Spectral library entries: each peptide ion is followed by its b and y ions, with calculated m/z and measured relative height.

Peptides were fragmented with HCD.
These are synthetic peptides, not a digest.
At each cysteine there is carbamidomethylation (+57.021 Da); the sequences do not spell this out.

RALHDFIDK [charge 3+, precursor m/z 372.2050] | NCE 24
147.1128 <27.0> "y1+"
228.1455 <6.0> "b2+"
239.6479 <46.0> "b4++"
262.1397 <31.0> "y2+"
297.1613 <100.0> "b5++"
341.2296 <68.0> "b3+"
370.6956 <70.0> "b6++"
375.2238 <17.0> "y3+"
387.6927 <8.0> "y6++"
427.2376 <10.0> "b7++"
478.2885 <15.0> "b4+"
484.7511 <64.0> "b8++"
522.2922 <23.0> "y4+"
593.3154 <26.0> "b5+"
637.3192 <40.0> "y5+"
740.3839 <15.0> "b6+"
774.3781 <1.0> "y6+"

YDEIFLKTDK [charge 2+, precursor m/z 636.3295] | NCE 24
279.0975 <57.1> "b2+"
363.1874 <14.3> "y3+"
408.1401 <71.4> "b3+"
491.2824 <28.6> "y4+"
497.2844 <57.1> "y8++"
521.2242 <28.6> "b4+"
554.7979 <28.6> "y9++"
604.3665 <28.6> "y5+"
751.4349 <100.0> "y6+"
864.5189 <42.8> "y7+"
993.5615 <42.8> "y8+"
1108.5885 <14.3> "y9+"

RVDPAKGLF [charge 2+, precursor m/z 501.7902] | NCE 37
166.0863 <19.0> "y1+"
256.1768 <3.0> "b2+"
279.1703 <7.0> "y2+"
334.1979 <2.0> "b6++"
362.7086 <30.0> "b7++"
371.2037 <100.0> "b3+"
419.2507 <12.0> "b8++"
464.2867 <5.0> "y4+"
468.2565 <5.0> "b4+"
539.2936 <43.0> "b5+"
632.3766 <6.0> "y6+"
667.3886 <24.0> "b6+"
724.4100 <22.0> "b7+"
837.4941 <2.0> "b8+"

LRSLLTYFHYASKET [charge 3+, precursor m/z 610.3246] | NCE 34
120.0655 <38.0> "y1+"
249.1081 <5.0> "y2+"
270.1924 <5.0> "b2+"
342.7238 <6.0> "b6++"
349.6714 <8.0> "y6++"
357.2245 <2.0> "b3+"
377.2031 <6.0> "y3+"
418.2009 <17.0> "y7++"
424.2554 <3.0> "b7++"
464.2351 <8.0> "y4+"
470.3085 <14.0> "b4+"
491.7351 <4.0> "y8++"
497.7896 <3.0> "b8++"
535.2722 <12.0> "y5+"
566.3191 <78.0> "b9++"
583.3926 <22.0> "b5+"
647.8508 <40.0> "b10++"
680.3326 <6.0> "y11++"
683.3693 <36.0> "b11++"
684.4403 <39.0> "b6+"
698.3356 <32.0> "y6+"
726.8853 <26.0> "b12++"
790.9328 <14.0> "b13++"
835.3945 <11.0> "y7+"
847.5036 <62.0> "b7+"
855.4541 <4.0> "b14++"
982.4629 <2.0> "y8+"
994.5720 <100.0> "b8+"
1131.6310 <12.0> "b9+"
1294.6942 <3.0> "b10+"
1365.7313 <2.0> "b11+"

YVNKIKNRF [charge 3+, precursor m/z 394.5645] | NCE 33
263.1390 <5.3> "b2+"
322.1874 <5.3> "y2+"
339.2083 <5.3> "y5++"
403.2558 <23.7> "y6++"
436.2303 <29.0> "y3+"
460.2773 <50.0> "y7++"
509.8115 <42.1> "y8++"
564.3253 <100.0> "y4+"
677.4093 <84.2> "y5+"
805.5043 <18.4> "y6+"
919.5472 <5.3> "y7+"

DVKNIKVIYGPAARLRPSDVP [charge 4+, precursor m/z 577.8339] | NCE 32
116.0706 <20.0> "y1+"
215.1026 <7.0> "b2+"
215.1390 <2.0> "y2+"
343.1976 <3.0> "b3+"
349.7134 <3.0> "b6++"
399.2476 <14.0> "b7++"
455.7896 <4.0> "b8++"
457.2405 <8.0> "b4+"
570.3246 <15.0> "b5+"
580.3369 <3.0> "y16+++"
589.8356 <9.0> "y11++"
618.0316 <1.0> "y17+++"
618.3464 <39.0> "y12++"
656.0460 <11.0> "y18+++"
660.3898 <2.0> "b18+++"
698.7321 <36.0> "b19+++"
699.8781 <100.0> "y13++"
731.7549 <2.0> "b20+++"
756.4201 <60.0> "y14++"
763.4461 <2.0> "b14++"
797.4880 <4.0> "b7+"
805.9543 <37.0> "y15++"
870.0018 <5.0> "y16++"

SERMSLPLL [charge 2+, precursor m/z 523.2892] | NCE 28
132.1019 <18.0> "y1+"
245.1860 <5.0> "y2+"
342.2387 <27.0> "y3+"
352.6734 <3.0> "b6++"
373.1830 <1.0> "b3+"
401.1998 <65.0> "b7++"
455.3228 <1.0> "y4+"
457.7419 <6.0> "b8++"
591.2555 <5.0> "b5+"
704.3396 <100.0> "b6+"
801.3923 <3.0> "b7+"
914.4764 <43.0> "b8+"

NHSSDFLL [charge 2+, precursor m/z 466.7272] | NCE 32
132.1019 <100.0> "y1+"
245.1860 <9.0> "y2+"
252.1091 <46.0> "b2+"
339.1411 <12.0> "b3+"
426.1732 <3.0> "b4+"
541.2001 <70.0> "b5+"
688.2686 <79.0> "b6+"
801.3526 <17.0> "b7+"

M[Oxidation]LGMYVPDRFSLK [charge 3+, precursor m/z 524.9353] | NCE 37
147.1128 <24.0> "y1+"
260.1969 <7.0> "y2+"
261.1267 <14.0> "b2+"
318.1482 <10.0> "b3+"
325.7029 <4.0> "y5++"
347.2289 <3.0> "y3+"
431.7427 <30.0> "y7++"
449.1887 <1.0> "b4+"
481.2769 <10.0> "y8++"
494.2973 <3.0> "y4+"
562.8086 <3.0> "y9++"
628.3288 <1.0> "y10++"
650.3984 <18.0> "y5+"
656.8395 <5.0> "y11++"
765.4254 <5.0> "y6+"
862.4781 <100.0> "y7+"
961.5466 <13.0> "y8+"
1124.6099 <9.0> "y9+"

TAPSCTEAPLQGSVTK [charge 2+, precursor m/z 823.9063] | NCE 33
147.1128 <9.0> "y1+"
173.0921 <10.0> "b2+"
248.1605 <24.0> "y2+"
270.1448 <2.0> "b3+"
347.2289 <8.0> "y3+"
434.2609 <6.0> "y4+"
491.2824 <29.0> "y5+"
517.2075 <3.0> "b5+"
618.2552 <5.0> "b6+"
619.3409 <10.0> "y6+"
645.8215 <2.0> "y12++"
689.3376 <2.0> "y13++"
732.4250 <6.0> "y7+"
737.8640 <100.0> "y14++"
773.3825 <5.0> "y15++"
829.4778 <100.0> "y8+"
900.5149 <45.0> "y9+"
1029.5575 <25.0> "y10+"
1130.6052 <28.0> "y11+"
1290.6359 <14.0> "y12+"
1377.6678 <18.0> "y13+"
1474.7206 <8.0> "y14+"

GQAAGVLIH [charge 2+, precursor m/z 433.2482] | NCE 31
156.0768 <100.0> "y1+"
186.0873 <90.0> "b2+"
257.1244 <29.0> "b3+"
269.1608 <46.0> "y2+"
382.2449 <25.0> "y3+"
481.3133 <5.0> "y4+"
538.3348 <33.0> "y5+"
609.3719 <24.0> "y6+"
680.4090 <34.0> "y7+"

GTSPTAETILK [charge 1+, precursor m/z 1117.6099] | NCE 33
147.1128 <12.0> "y1+"
260.1969 <35.0> "y2+"
373.2809 <31.0> "y3+"
444.2089 <8.0> "b5+"
474.3286 <100.0> "y4+"
515.2460 <20.0> "b6+"
603.3712 <42.0> "y5+"
644.2886 <24.0> "b7+"
674.4083 <27.0> "y6+"
745.3363 <45.0> "b8+"
858.4203 <41.0> "b9+"
872.5088 <64.0> "y8+"
959.5408 <24.0> "y9+"
971.5044 <20.0> "b10+"

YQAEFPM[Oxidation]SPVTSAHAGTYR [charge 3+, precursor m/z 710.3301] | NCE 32
175.1190 <6.0> "y1+"
292.1292 <77.0> "b2+"
338.1823 <4.0> "y2+"
352.6774 <4.0> "y6++"
363.1663 <27.0> "b3+"
388.1959 <1.0> "y7++"
431.7119 <1.0> "y8++"
439.2299 <1.0> "y3+"
482.2358 <7.0> "y9++"
492.2089 <9.0> "b4+"
496.2514 <18.0> "y4+"
531.7700 <2.0> "y10++"
567.2885 <20.0> "y5+"
580.2964 <26.0> "y11++"
623.8124 <21.0> "y12++"
639.2773 <5.0> "b5+"
697.3301 <12.0> "y13++"
704.3475 <22.0> "y6+"
745.8564 <100.0> "y14++"
775.3846 <14.0> "y7+"
819.3907 <25.0> "y15++"
862.4166 <22.0> "y8+"
883.9120 <3.0> "y16++"
919.4305 <8.0> "y17++"
963.4643 <34.0> "y9+"
1062.5327 <9.0> "y10+"
1159.5854 <63.0> "y11+"
1246.6174 <39.0> "y12+"
1393.6528 <4.0> "y13+"
1490.7057 <4.0> "y14+"